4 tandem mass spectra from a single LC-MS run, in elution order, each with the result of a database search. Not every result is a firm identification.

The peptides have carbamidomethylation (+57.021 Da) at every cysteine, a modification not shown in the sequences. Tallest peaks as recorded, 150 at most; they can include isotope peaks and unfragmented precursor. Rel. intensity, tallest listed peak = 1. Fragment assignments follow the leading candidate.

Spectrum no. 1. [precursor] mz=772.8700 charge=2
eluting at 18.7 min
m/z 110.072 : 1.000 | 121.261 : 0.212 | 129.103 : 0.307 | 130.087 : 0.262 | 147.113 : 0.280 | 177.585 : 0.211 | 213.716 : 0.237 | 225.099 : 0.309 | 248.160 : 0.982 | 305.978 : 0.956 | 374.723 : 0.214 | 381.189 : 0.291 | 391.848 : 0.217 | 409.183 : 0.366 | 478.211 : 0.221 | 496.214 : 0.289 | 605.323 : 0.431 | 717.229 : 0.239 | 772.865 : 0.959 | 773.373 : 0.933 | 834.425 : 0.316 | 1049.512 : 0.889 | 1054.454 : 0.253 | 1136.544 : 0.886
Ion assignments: {"147.113": "y1", "248.160": "y2", "605.323": "y7", "834.425": "y9", "1049.512": "y11", "1136.544": "y12", "409.183": "b4", "496.214": "b5", "1054.454": "b11", "129.103": "y1-18", "130.087": "y1-17", "478.211": "b5-18", "381.189": "a4", "772.865": "prec^2+", "225.099": "int SH", "110.072": "immonium H", "773.373": "prec^2+ isotope"}
First choice: (+26.02)-ASSHSSQTQGGGSVTK
Confidence: unlikely, 35%

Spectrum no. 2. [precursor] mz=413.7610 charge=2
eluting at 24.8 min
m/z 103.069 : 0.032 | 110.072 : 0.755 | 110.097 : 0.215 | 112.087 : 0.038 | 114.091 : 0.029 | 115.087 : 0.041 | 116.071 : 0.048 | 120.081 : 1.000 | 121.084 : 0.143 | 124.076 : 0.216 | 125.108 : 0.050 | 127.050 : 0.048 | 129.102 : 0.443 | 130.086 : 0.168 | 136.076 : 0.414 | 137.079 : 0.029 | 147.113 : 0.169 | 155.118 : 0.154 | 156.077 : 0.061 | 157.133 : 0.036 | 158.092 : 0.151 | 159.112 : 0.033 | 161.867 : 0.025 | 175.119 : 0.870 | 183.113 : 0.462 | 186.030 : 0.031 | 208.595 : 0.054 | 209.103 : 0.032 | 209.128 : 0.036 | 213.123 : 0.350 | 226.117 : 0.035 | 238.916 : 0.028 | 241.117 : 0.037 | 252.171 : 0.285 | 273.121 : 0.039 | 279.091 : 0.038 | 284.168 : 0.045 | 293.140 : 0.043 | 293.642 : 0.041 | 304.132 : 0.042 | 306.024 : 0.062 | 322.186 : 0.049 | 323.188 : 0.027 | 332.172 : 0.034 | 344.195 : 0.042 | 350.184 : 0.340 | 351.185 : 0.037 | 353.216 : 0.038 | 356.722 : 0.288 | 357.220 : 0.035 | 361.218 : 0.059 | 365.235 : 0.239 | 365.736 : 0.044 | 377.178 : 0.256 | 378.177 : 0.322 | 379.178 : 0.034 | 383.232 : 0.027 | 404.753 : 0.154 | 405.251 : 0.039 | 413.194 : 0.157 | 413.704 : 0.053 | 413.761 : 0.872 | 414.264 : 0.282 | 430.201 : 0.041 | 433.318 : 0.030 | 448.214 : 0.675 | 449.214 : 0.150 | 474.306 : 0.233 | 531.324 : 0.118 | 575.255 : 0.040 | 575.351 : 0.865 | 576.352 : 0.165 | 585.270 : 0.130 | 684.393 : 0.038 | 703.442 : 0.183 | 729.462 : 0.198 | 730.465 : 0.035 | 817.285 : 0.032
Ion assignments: {"175.119": "y1", "361.218": "y3", "474.306": "y4", "575.351": "y5", "703.442": "y6", "124.076": "b1", "252.171": "b2", "353.216": "b3", "158.092": "y1-17", "344.195": "y3-17", "404.753": "prec-18^2+", "413.761": "prec^2+", "112.087": "immonium R-17", "405.251": "prec-18^2+ isotope", "414.264": "prec^2+ isotope", "576.352": "y5 isotope"}
First choice: (+26.02)-PKTISVR
Confidence: likely, 80%

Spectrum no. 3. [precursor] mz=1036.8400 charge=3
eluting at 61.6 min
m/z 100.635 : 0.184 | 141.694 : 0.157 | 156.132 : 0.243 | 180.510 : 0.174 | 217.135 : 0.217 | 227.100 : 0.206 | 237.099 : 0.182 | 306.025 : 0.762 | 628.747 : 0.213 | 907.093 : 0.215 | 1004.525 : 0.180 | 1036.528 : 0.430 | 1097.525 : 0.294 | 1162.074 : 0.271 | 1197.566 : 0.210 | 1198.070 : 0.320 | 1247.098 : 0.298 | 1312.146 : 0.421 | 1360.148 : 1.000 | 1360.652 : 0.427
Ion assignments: {"1097.525": "y18^2+", "1197.566": "y20^2+", "1247.098": "y21^2+", "1360.148": "y23^2+", "1198.070": "y20^2+ isotope", "1360.652": "y23^2+ isotope"}
First choice: GSPFPEVAESVQQELESYRAQEDEVKR as its M+1 isotope
Confidence: possible, 60%

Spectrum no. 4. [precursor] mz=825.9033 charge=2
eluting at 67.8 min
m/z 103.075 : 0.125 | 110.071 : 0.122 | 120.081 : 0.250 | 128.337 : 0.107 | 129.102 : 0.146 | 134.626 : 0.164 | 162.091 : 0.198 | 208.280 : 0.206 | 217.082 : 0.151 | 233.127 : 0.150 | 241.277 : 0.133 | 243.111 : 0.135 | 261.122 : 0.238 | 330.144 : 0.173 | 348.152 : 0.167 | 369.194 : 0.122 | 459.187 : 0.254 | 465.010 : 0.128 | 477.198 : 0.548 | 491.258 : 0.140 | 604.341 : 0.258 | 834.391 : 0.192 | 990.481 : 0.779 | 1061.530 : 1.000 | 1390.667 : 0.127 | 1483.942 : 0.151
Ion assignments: {"491.258": "y5", "604.341": "y6", "834.391": "y8", "990.481": "y10", "1061.530": "y11", "1390.667": "y14", "261.122": "b2", "348.152": "b3", "477.198": "b4", "243.111": "b2-18", "330.144": "b3-18", "459.187": "b4-18", "162.091": "a1", "233.127": "a2", "217.082": "int SE", "120.081": "immonium F"}
First choice: (+42.01)-FASEIAGVDDLGTTGR
Confidence: probable, 85%

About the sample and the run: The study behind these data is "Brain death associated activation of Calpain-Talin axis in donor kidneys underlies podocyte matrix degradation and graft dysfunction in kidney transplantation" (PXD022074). Organism of origin: Homo sapiens. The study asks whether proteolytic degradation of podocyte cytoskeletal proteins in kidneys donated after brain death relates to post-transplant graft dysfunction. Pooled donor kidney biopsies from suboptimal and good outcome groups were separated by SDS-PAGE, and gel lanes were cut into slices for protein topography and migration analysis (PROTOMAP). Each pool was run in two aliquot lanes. Experimental condition: run type: fraction series; material: kidney cortex biopsy, pooled; fraction: gel slice 10. The protease here was trypsin. Data were collected on Q Exactive HF.